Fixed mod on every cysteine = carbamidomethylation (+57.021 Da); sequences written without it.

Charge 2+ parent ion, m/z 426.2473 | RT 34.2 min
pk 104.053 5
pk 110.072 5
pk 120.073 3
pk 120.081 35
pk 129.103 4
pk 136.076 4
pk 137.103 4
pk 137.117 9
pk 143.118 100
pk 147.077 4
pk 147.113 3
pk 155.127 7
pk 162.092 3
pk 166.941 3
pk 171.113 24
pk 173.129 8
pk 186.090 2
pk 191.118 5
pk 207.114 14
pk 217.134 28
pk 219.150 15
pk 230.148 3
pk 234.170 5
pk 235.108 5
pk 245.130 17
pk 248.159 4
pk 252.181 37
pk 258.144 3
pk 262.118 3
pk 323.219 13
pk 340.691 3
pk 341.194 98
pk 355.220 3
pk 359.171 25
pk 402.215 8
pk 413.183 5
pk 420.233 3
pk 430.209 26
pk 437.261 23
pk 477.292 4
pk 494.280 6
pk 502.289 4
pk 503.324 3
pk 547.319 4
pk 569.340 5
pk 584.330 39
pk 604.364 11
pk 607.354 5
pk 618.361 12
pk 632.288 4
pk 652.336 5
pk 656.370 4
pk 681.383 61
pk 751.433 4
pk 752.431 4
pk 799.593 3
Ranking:
  AVPFNAPK(+8.01) (0.99)
Modified residues: a heavy SILAC label on K8; Elemental formula: C34[13C]6H62N8[15N]2O10; Error: +0.9 ppm; Intensity explained: 74%; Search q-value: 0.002; Source protein: Coiled-coil domain-containing protein 124 (CCDC124, Q96CT7); Residues: 216-223; Measured neutral mass: 850.480 Da; Order taken from the database: A1-V2
Peak identities: 155.127 y1+, 252.181 y2+, 323.219 y3+, 437.261 y4+, 584.330 y5+, 681.383 y6+, 341.194 y6++, 171.113 b2+, 137.117 y1-H2O+, 234.170 y2-H2O+, 420.233 y4-NH3+, 143.118 a2+, 186.090 internal NA, 217.134 internal PF-CO, 245.130 internal PF, 262.118 internal FN, 359.171 internal PFN, 430.209 internal PFNA, 120.081 imm F

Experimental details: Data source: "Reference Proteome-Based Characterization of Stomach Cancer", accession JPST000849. Sample origin: Homo sapiens. Proteolysis was carried out with trypsin. Run on Q Exactive, fragmented with HCD.